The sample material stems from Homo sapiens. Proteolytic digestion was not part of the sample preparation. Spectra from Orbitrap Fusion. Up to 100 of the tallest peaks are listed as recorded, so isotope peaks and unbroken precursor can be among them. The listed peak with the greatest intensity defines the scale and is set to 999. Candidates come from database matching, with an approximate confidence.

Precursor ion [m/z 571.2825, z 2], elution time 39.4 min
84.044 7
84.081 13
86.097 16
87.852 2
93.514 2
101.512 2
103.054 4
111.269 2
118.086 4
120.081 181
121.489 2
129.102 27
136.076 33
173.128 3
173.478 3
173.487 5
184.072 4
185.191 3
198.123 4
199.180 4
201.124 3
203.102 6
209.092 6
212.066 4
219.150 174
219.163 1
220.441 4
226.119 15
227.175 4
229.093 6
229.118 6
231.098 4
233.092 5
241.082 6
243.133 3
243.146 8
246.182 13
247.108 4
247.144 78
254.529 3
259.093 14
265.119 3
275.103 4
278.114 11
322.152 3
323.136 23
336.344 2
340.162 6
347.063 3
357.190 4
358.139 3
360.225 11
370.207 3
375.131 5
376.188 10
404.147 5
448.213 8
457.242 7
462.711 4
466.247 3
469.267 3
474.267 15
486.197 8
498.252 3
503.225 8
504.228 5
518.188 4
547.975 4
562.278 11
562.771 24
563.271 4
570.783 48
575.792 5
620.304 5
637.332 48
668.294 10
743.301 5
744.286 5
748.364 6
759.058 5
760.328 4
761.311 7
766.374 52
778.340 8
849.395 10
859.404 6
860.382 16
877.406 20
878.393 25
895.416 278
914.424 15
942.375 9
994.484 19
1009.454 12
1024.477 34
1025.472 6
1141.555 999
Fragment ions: 118.086 y1, 246.182 y2, 360.225 y3, 474.267 y4, 637.332 y5, 766.374 y6, 895.416 y7, 448.213 y7^2+, 994.484 y8, 247.144 b2, 376.188 b3, 668.294 b5, 1024.477 b8, 457.242 y4-NH3, 620.304 y5-NH3, 748.364 y6-H2O, 877.406 y7-H2O, 878.393 y7-NH3, 219.150 a2, 562.278 parent-H2O^2+, 562.771 parent-NH3^2+, 1141.555 parent, 201.124 VE-CO internal, 229.093 NN internal, 229.118 VE internal, 231.098 EE-CO internal, 241.082 EE-H2O internal, 243.146 NK internal, 259.093 EE internal, 278.114 YN internal, 357.190 NNK internal, 84.044 Imm-E-H2O, 84.081 Imm-K-NH3, 120.081 Imm-F, 136.076 Imm-Y, 563.271 parent-NH3^2+ 13C, 1025.472 b8 13C
Likeliest peptide: FVEEYNNKV
Certainty: confident
Runners-up: n/a
Modified residues: none; Calculated monoisotopic mass: 1140.5451 Da; Species: Homo sapiens; Precursor neutral mass: 1140.550 Da; Residues the ladder does not order: none